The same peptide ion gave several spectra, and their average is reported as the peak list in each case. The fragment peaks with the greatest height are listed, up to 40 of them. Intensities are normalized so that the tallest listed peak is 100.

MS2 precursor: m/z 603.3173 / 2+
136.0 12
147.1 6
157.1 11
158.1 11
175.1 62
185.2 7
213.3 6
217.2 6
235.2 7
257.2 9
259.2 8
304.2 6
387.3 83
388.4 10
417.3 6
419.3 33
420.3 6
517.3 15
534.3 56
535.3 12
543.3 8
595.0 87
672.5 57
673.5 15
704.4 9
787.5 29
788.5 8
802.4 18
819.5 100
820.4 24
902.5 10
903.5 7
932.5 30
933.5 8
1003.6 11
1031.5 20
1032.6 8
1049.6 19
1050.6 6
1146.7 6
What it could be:
#1 RFDDAVDLVR	99%
PTMs: none | Formula: C52H84N16O17 | Theoretical neutral mass: 1204.6200 Da | Intensity explained: 79% | Cleavages seen: 8 of 9 | Stretches of unproven order: A5-V6
Identified fragments: 157.1 y1-H2O, 175.1 y1, 257.2 y2-NH3, 304.2 b2, 387.3 y3, 388.4 y3 isotope, 419.3 b3, 420.3 b3 isotope, 517.3 b4-NH3, 534.3 b4, 535.3 b4 isotope, 672.5 y6, 673.5 y6 isotope, 704.4 b6, 787.5 y7, 788.5 y7 isotope, 802.4 b7-NH3, 819.5 b7, 820.4 b7 isotope, 902.5 y8, 903.5 y8 isotope, 932.5 b8, 933.5 b8 isotope, 1003.6 a9, 1031.5 b9, 1049.6 y9, 1050.6 y9 isotope

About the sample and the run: Sampled organism(s): Zea mays. Fragmentation was done with HCD. MS2 resolution: low (0.5 m/z tolerance).